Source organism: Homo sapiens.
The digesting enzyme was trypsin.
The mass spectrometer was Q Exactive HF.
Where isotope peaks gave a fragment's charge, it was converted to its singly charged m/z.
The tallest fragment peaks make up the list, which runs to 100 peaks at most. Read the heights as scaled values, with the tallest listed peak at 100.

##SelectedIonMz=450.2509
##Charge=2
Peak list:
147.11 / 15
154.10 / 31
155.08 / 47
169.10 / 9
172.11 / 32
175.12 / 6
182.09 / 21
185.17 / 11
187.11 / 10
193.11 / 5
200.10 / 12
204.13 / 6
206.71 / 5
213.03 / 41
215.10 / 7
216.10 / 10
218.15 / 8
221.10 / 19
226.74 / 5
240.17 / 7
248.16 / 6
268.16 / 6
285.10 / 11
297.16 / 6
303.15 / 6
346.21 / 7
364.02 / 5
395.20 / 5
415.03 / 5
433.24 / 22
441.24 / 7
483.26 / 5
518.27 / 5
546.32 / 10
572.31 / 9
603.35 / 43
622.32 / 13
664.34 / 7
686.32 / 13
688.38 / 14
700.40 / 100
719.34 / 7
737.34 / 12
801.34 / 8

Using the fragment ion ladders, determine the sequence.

Converting the precursor at m/z 450.2509 (2+) to neutral mass gives 898.487 Da.

Reading the y ions from the C-terminus, with water plus a proton (19.018) as the start:
y1 147.11: +128.09 = K
y2 218.15: +71.04 = A
y3 346.21: +128.06 = Q
y4 433.24: +87.03 = S
y5 546.32: +113.08 = L/I
y6 603.35: +57.03 = G
y7 700.40: +97.05 = P
The gap from the last y ion to the whole peptide (MH+) is 199.09, which corresponds to perhaps A + Q (order unknown)

b ladder as read from the N-terminus, with a proton (1.007) as the base:
b2 200.10: +199.09 = perhaps A + Q (order unknown)
b3 297.16: +97.06 = P

Reading, N- to C-terminus: <gap 199.09>PGLSQAK (unresolved stretches are given as masses). Any L could be I.

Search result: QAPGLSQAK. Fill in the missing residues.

199.09 Da is QA, whose residues add up to 199.096.
Peptide mass: 898.487 Da (calculated).

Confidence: near certain
Fragment annotation:
* 147.11 = y1
* 155.08 = internal PG
* 169.10 = internal AP
* 172.11 = a2
* 182.09 = b2-H2O
* 200.10 = b2
* 216.10 = internal SQ
* 218.15 = y2
* 268.16 = internal PGL
* 297.16 = b3
* 346.21 = y3
* 433.24 = y4
* 441.24 = precursor-H2O++
* 483.26 = internal PGLSQ
* 546.32 = y5
* 603.35 = y6
* 664.34 = b7-H2O
* 700.40 = y7